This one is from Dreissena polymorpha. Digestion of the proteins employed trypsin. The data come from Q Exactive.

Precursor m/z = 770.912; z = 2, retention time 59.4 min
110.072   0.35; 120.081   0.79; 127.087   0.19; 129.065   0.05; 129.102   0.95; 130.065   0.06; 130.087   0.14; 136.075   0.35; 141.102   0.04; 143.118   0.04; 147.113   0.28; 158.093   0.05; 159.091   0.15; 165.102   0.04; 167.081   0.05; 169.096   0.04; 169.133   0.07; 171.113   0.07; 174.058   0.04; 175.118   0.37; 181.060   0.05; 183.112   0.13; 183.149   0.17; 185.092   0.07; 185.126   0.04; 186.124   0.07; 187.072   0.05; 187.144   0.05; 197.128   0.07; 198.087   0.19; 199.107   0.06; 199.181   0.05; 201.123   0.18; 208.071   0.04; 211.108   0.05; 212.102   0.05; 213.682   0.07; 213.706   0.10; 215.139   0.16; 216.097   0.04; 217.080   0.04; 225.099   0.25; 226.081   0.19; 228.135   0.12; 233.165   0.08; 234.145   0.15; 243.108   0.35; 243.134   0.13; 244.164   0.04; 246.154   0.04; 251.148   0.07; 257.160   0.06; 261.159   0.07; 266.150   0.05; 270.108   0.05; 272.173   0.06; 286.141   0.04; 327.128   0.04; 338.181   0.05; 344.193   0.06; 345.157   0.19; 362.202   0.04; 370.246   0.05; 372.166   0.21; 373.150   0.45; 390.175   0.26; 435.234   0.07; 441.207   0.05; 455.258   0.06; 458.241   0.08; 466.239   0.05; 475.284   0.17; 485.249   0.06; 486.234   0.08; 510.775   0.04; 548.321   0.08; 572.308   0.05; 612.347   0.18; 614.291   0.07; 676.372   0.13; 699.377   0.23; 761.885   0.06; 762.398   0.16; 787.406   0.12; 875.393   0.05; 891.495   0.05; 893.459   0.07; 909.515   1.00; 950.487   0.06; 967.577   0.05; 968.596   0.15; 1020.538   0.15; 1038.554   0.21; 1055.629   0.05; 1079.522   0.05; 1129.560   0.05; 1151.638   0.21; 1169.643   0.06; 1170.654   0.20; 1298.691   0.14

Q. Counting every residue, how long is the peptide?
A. 13 residues in total.

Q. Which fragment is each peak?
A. y1 +K 147.11, y2 +S 234.15, y3 +Q 362.20, y4 +L 475.28, y5 +H 612.35, y6 +S 699.38, y8 +PL 909.52, y8++ 455.26, y9 +E 1038.55, y10 +L 1151.64, y11 +F 1298.69, b2 +QN 243.11, b3 +F 390.18, y1-H2O 129.10, y1-NH3 130.09, y3-H2O 344.19, y8-H2O 891.50, y9-H2O 1020.54, y9-H2O++ 510.78, b2-H2O 225.10, b2-NH3 226.08, b3-H2O 372.17, b3-NH3 373.15, b4-H2O 485.25, b4-NH3 486.23, b5-H2O 614.29, prec-NH3++ 762.40, internal LS-H2O 183.11, internal QS-H2O 198.09, internal LS 201.12, internal LE-CO 215.14, internal QS 216.10, internal FL-CO 233.17, internal LE 243.13, internal HL 251.15, internal FL 261.16, internal LSH 338.18, internal PLSH 435.23, internal SHLQ 466.24, internal PLSHL 548.32, internal PLSHLQ 676.37, imm H 110.07, imm F 120.08

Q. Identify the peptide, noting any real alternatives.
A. QNFLEPLSHLQSK (99%)

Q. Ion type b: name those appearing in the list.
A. b2 and b3.

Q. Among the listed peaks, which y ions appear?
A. y1, y2, y3, y4, y5, y6, y8, y9, y10 and y11.

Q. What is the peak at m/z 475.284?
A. m/z 475.284 is assigned as y4, that is, the last 4 residues (LQSK), charge 1+.